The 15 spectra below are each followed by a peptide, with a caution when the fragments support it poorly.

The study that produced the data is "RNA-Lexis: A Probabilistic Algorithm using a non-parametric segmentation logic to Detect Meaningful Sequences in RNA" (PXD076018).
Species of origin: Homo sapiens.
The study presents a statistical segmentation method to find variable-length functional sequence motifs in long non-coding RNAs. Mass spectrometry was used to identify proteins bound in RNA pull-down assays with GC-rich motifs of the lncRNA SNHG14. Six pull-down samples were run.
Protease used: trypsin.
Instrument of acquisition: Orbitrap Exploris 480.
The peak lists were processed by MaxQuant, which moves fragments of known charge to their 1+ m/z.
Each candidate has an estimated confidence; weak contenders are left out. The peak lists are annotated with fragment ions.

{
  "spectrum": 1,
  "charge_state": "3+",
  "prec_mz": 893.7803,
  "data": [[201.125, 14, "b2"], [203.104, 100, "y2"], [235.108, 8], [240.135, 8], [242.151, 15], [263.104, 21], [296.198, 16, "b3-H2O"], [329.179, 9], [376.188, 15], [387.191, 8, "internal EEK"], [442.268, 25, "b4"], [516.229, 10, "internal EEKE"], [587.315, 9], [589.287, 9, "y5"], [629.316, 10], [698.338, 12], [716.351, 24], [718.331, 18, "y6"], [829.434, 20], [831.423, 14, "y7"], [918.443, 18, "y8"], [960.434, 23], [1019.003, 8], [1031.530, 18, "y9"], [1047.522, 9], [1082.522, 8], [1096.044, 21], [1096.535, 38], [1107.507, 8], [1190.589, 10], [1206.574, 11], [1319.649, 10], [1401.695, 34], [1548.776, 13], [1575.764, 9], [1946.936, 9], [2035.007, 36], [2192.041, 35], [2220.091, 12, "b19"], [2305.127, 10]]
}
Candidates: {"LSIQPLTQ[Deamidated]EEFDFVLSLEEKEPS": 0.50, "LSIQPLTQEEFDFVLSLEEKEPS with an M+1 precursor": 0.15}
Neutral mass: 2678.319 Da

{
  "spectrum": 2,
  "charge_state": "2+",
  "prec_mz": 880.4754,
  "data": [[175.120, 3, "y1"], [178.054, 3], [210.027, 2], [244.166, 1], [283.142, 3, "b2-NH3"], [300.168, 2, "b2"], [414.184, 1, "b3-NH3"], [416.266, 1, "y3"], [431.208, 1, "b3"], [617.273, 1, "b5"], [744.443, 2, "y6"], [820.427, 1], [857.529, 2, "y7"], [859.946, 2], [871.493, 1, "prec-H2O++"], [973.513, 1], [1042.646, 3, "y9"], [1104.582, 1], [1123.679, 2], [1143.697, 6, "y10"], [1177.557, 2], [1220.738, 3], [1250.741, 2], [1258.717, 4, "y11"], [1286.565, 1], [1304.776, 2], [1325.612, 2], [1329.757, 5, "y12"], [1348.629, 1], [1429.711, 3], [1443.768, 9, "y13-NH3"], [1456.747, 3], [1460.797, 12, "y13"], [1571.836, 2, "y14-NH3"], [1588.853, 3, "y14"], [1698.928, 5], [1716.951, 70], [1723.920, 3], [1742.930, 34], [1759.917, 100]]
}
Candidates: {"K[Carbamyl]QMADTGKLNTLLQR": 0.70, "[Carbamyl]-KQMADTGKLNTLLQR": 0.20}
Neutral mass: 1758.936 Da

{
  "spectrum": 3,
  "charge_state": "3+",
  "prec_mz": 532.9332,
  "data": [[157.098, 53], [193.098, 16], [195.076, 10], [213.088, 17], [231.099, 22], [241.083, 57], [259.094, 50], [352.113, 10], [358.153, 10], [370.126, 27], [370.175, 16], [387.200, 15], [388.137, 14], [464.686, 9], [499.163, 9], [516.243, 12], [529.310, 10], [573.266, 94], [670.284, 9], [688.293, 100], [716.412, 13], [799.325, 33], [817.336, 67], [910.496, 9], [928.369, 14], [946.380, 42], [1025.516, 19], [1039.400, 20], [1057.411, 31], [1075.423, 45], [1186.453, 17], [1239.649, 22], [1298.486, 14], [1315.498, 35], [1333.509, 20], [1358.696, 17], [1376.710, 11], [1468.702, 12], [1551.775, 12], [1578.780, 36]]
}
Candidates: none found
Neutral mass: 1595.778 Da

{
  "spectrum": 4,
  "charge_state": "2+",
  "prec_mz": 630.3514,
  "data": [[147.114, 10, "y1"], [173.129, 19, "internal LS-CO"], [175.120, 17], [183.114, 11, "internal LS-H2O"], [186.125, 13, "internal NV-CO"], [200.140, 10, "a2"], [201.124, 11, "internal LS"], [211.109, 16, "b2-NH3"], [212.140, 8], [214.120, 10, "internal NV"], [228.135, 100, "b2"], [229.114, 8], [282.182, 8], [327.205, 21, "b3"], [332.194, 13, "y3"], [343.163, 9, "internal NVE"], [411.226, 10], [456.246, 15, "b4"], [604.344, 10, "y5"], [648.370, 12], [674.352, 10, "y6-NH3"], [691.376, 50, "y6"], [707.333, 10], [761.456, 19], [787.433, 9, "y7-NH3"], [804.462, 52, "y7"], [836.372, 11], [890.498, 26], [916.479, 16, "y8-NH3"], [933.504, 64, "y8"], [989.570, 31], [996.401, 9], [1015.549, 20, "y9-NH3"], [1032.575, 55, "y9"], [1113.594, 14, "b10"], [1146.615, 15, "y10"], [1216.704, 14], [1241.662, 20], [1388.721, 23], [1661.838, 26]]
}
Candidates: {"INVELSTK[Carbamyl]GQK": 0.85}
Cleavages seen: 8 of 10; Neutral mass: 1258.688 Da

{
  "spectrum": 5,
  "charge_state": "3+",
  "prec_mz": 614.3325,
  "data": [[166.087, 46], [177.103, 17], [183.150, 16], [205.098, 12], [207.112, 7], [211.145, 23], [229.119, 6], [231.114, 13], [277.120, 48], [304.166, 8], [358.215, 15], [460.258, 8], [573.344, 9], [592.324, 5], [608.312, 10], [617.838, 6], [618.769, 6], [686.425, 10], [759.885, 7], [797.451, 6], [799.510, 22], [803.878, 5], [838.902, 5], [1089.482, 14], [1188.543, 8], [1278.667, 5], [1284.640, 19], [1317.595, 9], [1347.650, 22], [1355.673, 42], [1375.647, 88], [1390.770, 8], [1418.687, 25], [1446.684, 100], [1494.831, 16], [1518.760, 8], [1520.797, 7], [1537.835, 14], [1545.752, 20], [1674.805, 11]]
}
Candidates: unknown
Neutral mass: 1839.976 Da

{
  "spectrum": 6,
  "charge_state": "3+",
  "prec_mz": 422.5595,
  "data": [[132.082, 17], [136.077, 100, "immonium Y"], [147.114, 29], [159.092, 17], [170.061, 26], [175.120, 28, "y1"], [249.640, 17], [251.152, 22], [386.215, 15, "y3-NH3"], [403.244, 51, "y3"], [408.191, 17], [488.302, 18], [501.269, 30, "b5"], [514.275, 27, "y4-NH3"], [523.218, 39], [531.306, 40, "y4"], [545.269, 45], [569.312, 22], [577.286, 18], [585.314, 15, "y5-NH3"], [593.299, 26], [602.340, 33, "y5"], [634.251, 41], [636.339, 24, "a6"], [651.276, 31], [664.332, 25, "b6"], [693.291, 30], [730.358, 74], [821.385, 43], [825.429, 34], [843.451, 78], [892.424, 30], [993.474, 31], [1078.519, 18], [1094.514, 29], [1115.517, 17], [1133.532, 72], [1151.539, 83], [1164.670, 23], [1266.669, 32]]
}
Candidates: {"GKDSLYAQGK[Carbamyl]R": 0.90}
Cleavages seen: 5 of 10; Neutral mass: 1264.657 Da

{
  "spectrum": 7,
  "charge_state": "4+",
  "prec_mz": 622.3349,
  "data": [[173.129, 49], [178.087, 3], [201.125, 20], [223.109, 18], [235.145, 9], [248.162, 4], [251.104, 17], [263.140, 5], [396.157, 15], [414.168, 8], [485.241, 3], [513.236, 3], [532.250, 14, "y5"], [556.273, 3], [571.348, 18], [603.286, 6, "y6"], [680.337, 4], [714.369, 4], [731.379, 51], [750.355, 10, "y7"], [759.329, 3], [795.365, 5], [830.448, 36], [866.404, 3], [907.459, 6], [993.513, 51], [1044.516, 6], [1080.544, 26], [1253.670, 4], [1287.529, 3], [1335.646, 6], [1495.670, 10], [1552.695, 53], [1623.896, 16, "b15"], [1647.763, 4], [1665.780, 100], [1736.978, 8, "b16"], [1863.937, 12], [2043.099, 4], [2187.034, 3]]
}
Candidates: {"[Carbamidomethyl]-GVTIPYRPKPSSSPVIFAGGQDR": 0.30, "GVTIPYRPK[Carbamidomethyl]PSSSPVIFAGGQDR": 0.10}
Neutral mass: 2485.310 Da

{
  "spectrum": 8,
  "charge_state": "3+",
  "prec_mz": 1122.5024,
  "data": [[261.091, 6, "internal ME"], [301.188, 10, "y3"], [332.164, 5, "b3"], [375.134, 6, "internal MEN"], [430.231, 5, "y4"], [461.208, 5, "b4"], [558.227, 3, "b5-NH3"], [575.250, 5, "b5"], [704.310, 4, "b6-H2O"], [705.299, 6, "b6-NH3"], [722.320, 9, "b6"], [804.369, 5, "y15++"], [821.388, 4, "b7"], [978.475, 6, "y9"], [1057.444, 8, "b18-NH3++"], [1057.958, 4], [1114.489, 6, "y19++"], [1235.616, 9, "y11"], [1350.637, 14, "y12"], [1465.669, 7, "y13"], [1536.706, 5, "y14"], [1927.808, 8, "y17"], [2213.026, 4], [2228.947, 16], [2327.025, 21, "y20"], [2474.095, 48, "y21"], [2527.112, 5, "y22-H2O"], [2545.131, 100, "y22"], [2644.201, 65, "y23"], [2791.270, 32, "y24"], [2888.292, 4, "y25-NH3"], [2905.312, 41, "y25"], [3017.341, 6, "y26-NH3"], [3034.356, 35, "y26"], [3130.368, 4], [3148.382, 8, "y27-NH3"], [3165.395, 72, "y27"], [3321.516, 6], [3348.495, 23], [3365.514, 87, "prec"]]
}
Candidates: {"TVMENFVAFVDK[Carbamidomethyl]C[Carbamidomethyl]C[Carbamidomethyl]AADDKEAC[Carbamidomethyl]FAVEGPK": 0.60, "TVMENFVAFVD[Carbamidomethyl]KC[Carbamidomethyl]C[Carbamidomethyl]AADDKEAC[Carbamidomethyl]FAVEGPK": 0.10}
Neutral mass: 3364.485 Da

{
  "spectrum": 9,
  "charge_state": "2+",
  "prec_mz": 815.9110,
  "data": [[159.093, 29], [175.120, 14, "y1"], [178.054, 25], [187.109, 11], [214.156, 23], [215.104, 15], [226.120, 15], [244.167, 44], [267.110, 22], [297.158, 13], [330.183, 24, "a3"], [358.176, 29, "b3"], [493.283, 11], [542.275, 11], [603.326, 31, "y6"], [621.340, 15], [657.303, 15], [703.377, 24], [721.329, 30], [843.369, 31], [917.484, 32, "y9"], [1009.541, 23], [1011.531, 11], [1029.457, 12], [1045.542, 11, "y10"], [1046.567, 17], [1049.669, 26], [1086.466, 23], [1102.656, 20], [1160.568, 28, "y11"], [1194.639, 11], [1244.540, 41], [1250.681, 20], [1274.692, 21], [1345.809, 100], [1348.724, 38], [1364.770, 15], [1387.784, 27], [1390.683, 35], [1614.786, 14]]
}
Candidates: {"N[Ammonia-loss]FILDQTNVSAAAQR": 0.40}
Neutral mass: 1629.807 Da

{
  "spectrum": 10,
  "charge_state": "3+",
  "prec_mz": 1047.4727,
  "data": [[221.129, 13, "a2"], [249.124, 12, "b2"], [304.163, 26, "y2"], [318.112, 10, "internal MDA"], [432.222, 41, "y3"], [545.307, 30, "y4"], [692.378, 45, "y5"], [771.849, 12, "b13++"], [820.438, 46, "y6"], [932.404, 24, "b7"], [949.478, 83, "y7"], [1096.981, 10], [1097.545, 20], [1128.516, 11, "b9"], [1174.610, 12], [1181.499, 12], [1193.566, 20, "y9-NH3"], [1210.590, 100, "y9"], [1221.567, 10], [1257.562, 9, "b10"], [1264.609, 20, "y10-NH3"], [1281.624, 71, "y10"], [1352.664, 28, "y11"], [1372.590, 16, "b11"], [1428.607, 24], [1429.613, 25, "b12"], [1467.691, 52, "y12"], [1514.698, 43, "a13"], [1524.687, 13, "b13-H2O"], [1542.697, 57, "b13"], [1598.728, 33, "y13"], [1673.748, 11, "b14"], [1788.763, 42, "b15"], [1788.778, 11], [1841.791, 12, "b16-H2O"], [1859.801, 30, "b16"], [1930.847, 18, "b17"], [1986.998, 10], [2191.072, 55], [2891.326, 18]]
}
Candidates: {"FTLDC[Carbamidomethyl]TH[Carbamidomethyl]PVEDGIMDAANFEQFLQER": 0.60, "FTLD[Carbamidomethyl]C[Carbamidomethyl]THPVEDGIMDAANFEQFLQER": 0.10}
Neutral mass: 3139.396 Da

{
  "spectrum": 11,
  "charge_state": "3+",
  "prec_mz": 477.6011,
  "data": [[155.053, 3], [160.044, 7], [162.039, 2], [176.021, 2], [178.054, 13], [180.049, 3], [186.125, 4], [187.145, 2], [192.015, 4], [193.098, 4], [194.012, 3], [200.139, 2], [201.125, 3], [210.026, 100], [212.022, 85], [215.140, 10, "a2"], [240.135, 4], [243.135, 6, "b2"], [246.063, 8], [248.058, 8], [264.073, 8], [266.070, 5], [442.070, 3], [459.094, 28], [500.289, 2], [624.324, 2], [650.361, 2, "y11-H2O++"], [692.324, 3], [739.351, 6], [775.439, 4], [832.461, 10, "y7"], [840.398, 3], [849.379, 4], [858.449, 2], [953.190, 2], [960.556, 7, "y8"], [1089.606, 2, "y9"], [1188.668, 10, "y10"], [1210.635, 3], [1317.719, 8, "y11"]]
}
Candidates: {"IEVEKPFAIAK[Carbamidomethyl]E": 0.20, "IEVEK[Carbamidomethyl]PFAIAKE": 0.10}
Neutral mass: 1429.781 Da

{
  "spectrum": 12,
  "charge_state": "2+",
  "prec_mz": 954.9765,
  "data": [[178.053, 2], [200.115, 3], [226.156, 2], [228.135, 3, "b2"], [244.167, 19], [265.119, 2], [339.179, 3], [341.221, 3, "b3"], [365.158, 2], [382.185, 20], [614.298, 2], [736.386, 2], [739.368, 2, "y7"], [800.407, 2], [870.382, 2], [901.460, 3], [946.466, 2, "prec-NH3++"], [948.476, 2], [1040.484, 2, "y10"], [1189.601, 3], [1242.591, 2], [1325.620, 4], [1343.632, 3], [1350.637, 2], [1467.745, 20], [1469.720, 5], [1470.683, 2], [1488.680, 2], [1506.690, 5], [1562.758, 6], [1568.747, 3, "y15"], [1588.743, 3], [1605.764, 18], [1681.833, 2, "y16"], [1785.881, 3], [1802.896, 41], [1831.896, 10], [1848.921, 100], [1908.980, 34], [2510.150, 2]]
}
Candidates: {"[Carbamidomethyl]-VALVNDSLSDVTSTTSSR": 0.40}
Neutral mass: 1907.938 Da

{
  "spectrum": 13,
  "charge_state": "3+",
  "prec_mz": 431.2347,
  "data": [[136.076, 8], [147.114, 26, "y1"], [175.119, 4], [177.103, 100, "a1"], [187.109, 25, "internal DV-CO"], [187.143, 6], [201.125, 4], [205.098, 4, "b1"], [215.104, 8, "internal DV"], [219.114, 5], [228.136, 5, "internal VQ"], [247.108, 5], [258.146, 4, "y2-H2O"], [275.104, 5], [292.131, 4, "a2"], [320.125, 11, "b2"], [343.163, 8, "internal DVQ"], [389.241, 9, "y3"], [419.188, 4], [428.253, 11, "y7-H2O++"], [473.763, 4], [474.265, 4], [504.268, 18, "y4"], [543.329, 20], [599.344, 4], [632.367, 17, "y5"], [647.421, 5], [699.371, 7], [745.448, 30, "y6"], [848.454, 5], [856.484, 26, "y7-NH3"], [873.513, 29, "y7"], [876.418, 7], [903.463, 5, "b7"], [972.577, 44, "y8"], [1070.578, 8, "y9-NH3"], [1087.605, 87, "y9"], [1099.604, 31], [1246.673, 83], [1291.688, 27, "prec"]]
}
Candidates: {"[Carbamidomethyl]-FDVQLKDLEK": 0.80}
Neutral mass: 1290.682 Da

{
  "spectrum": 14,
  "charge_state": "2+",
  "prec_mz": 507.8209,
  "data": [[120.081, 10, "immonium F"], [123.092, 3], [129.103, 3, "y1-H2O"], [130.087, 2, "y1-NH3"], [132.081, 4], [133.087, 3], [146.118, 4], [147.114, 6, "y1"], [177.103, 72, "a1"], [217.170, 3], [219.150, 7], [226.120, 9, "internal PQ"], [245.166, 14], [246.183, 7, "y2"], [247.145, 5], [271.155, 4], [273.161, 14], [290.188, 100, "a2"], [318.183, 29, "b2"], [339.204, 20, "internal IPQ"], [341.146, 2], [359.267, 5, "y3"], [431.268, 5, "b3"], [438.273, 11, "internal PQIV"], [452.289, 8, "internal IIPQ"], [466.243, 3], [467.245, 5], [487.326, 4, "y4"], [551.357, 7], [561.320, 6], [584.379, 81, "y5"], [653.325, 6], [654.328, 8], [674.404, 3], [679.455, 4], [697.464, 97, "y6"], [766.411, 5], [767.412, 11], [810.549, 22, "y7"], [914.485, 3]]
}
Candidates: {"[Carbamidomethyl]-FIIPQIVK": 0.85}
Cleavages seen: 7 of 7; Neutral mass: 1013.627 Da

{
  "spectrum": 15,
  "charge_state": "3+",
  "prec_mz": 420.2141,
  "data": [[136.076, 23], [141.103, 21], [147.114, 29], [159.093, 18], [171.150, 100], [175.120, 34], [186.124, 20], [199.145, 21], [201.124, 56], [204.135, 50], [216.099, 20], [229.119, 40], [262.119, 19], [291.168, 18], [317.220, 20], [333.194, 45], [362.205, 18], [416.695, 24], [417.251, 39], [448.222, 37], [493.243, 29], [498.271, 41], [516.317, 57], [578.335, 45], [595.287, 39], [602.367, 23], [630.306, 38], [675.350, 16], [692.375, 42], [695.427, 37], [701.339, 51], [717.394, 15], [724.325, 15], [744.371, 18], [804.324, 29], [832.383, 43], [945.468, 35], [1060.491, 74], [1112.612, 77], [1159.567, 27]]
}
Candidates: unidentified
Neutral mass: 1257.620 Da